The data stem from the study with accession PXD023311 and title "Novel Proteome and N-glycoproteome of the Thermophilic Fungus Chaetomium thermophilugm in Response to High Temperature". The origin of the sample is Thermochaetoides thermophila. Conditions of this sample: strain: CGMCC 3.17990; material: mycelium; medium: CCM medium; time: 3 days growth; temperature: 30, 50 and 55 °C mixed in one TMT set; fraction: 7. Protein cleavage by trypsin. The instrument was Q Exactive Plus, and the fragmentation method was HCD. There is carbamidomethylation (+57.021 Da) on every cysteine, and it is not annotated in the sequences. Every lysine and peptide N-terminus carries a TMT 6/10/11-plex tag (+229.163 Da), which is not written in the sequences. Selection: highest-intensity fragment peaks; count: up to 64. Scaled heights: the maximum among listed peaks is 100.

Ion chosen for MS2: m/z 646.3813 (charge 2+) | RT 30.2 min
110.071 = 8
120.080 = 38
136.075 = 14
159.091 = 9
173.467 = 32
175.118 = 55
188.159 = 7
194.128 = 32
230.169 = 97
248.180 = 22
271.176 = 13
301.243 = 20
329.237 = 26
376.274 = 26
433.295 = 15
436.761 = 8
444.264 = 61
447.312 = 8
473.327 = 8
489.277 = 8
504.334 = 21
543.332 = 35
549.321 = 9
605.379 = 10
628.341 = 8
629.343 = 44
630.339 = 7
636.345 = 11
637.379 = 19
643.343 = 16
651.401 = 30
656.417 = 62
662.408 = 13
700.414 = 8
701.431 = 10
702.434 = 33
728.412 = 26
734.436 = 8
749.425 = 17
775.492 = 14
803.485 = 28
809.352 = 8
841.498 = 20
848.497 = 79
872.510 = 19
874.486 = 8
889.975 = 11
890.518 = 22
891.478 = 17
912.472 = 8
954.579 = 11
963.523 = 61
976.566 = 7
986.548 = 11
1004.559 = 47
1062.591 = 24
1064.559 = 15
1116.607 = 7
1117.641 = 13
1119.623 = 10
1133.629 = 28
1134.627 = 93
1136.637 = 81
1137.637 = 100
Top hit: VDVLFSNIR, probability 99%
Formula: C56[13C]4H99N14[15N]O16
Matched intensity: 47%
Residues whose order the peaks leave open: none
Identified fragments: {"120.080": "imm F", "175.118": "y1", "230.169": "cleaved tag", "271.176": "y2-NH3", "301.243": "a1", "329.237": "b1", "444.264": "b2", "489.277": "y4", "543.332": "b3", "636.345": "y5", "637.379": "precursor-H2O++", "656.417": "b4", "749.425": "y6", "775.492": "a5", "803.485": "b5", "848.497": "y7", "872.510": "b6-H2O", "890.518": "b6", "963.523": "y8", "976.566": "a7", "986.548": "b7-H2O", "1004.559": "b7", "1117.641": "b8"}